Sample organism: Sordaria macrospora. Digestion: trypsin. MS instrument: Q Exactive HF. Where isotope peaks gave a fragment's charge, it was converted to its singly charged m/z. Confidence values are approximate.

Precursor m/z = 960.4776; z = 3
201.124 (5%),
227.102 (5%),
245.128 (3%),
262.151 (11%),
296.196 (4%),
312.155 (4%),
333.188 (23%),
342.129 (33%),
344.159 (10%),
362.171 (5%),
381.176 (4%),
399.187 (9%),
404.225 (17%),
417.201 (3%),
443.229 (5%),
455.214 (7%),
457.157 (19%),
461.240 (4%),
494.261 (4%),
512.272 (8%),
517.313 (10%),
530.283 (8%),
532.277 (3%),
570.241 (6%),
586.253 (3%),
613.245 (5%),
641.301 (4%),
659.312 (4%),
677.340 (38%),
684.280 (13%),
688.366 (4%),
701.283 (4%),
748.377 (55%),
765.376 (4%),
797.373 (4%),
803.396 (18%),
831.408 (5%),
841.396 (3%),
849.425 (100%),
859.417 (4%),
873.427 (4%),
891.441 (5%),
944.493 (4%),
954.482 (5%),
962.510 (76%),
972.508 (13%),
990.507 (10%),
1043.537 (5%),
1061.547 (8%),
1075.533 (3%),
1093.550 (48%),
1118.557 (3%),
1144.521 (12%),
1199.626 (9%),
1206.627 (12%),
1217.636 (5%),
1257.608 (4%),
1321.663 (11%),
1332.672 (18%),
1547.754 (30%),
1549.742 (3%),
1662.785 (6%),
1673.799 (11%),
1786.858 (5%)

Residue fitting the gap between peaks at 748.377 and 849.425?
Gap: 101.048 | Match: threonine (T) | Residue mass: 101.048

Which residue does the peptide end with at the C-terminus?
R, that is, arginine.

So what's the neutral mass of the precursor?
Neutral mass = 3 × (m/z − 1.00728) = 2878.411 Da.

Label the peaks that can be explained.
262.151 (y2 +SR); 333.188 (y3 +A); 404.225 (y4 +A); 517.313 (y5 +L); 677.340 (y6 +C[Carbamidomethyl]); 748.377 (y7 +A); 849.425 (y8 +T); 962.510 (y9 +L); 1093.550 (y10 +M); 1206.627 (y11 +L); 1321.663 (y12 +D); 1547.754 (y14 +PE); 1662.785 (y15 +D); 201.124 (b2 +LS); 530.283 (b5 +LSE); 891.441 (b8 +PYT); 990.507 (b9 +V); 1061.547 (b10 +A); 1118.557 (b11 +G); 1217.636 (b12 +V); 1332.672 (b13 +D); 1673.799 (b16 +PED); 1786.858 (b17 +L); 245.128 (y2-NH3); 831.408 (y8-H2O); 944.493 (y9-H2O); 1075.533 (y10-H2O); 765.376 (y14-H2O^2); 296.196 (b3-H2O); 512.272 (b5-H2O); 873.427 (b8-H2O); 972.508 (b9-H2O); 1043.537 (b10-H2O); 1199.626 (b12-H2O); 954.482 (p-H2O^3); 227.102 (internal-EP); 312.155 (internal-VDP); 342.129 (internal-DPE); 344.159 (internal-PYT-H2O); 362.171 (internal-PYT); 417.201 (internal-SLSE); 455.214 (internal-PEDL); 457.157 (internal-DPED); 461.240 (internal-PYTV); 532.277 (internal-PYTVA); 586.253 (internal-PEDLM)

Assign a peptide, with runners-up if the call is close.
LSLSEPYTVAGVDPEDLMLTAC[Carbamidomethyl]LAASR [0.99]

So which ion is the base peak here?
The signal at m/z 849.425 corresponds to y8, namely the last 8 residues (TACLAASR), charge 1+.